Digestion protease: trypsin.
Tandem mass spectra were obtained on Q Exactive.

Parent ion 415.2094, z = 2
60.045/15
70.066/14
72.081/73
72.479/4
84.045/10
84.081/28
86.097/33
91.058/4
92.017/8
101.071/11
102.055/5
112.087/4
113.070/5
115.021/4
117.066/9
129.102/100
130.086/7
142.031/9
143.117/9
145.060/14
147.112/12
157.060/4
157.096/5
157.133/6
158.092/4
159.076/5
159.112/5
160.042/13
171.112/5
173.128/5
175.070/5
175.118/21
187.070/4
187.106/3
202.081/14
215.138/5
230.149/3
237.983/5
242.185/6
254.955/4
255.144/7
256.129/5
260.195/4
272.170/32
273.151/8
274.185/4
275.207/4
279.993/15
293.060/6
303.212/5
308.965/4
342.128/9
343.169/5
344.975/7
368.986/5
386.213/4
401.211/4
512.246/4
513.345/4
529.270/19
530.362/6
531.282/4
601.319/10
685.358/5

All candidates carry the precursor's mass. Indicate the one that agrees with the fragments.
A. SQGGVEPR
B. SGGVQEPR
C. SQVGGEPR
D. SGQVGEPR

Pick B, SGGVQEPR. Matched b and y ions stand at 3 for A, 7 for B, 3 for C and 5 for D.

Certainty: 99%
Matched peaks: 72.081 imm(V) | 272.170 y2 | 175.118 y1 | 529.270 y4 | 60.045 a1 | 70.066 imm(P) | 202.081 b3 | 145.060 b2 | 101.071 imm(Q) | 84.045 imm(E-H2O) | 117.066 a2 | 255.144 y2-NH3 | 102.055 imm(E) | 685.358 y6 | 401.211 y3 | 512.246 y4-NH3 | 158.092 y1-NH3 | 112.087 imm(R-NH3)